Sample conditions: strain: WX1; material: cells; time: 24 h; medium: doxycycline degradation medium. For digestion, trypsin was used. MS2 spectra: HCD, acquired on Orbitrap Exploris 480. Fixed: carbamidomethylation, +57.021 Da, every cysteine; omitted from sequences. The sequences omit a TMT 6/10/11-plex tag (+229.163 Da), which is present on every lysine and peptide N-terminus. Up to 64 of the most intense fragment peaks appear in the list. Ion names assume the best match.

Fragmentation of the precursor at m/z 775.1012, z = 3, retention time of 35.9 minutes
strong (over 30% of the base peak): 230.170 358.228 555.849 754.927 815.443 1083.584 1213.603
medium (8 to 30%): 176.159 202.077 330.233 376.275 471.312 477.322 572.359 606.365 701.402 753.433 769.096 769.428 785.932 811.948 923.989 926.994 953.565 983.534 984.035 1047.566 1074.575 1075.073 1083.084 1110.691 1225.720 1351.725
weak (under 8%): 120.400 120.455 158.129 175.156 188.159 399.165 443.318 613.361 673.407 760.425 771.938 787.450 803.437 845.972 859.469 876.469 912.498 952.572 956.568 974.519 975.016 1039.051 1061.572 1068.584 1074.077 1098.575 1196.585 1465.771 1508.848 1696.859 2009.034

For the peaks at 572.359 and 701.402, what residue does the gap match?
It works out to 129.043, which fits glutamate (E) (residue mass 129.043).

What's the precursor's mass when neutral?
Neutral mass = 3 × (m/z − 1.00728) = 2322.282 Da.

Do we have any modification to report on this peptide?
The answer is no.

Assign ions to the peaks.
y1 at 376.28, y2 at 477.32, y3 at 606.37, y4 at 753.43, y5 at 1110.69, y5++ at 555.85, y6 at 1225.72, y6++ at 613.36, y8 at 1508.85, y8++ at 754.93, y9++ at 811.95, y10++ at 876.47, y11++ at 926.99, y12++ at 983.53, b1 at 358.23, b2 at 471.31, b3 at 572.36, b4 at 701.40, b5 at 815.44, b6 at 912.50, b7 at 1098.58, b8 at 1213.60, b9++ at 785.93, b10++ at 859.47, b11++ at 923.99, b12++ at 974.52, y9-NH3++ at 803.44, y12-NH3++ at 975.02, b8-NH3 at 1196.59, a1 at 330.23, a2 at 443.32, a4 at 673.41, a5 at 787.45, precursor-H2O+++ at 769.10, precursor-NH3+++ at 769.43, PWD internal at 399.17, cleaved tag at 230.17, y12++ iso1 at 984.04

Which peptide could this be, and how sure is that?
QLTENPWDKFETK, 0.99

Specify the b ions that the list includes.
b1, b2, b3, b4, b5, b6, b7, b8, b9, b10, b11 and b12.

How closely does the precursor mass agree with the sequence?
From the calculated m/z, 775.1016, an error of -0.5 ppm follows.

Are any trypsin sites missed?
Missed cleavage count: 1; located after K9.

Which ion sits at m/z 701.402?
m/z 701.402 is assigned as b4, that is, the first 4 residues (QLTE), charge 1+.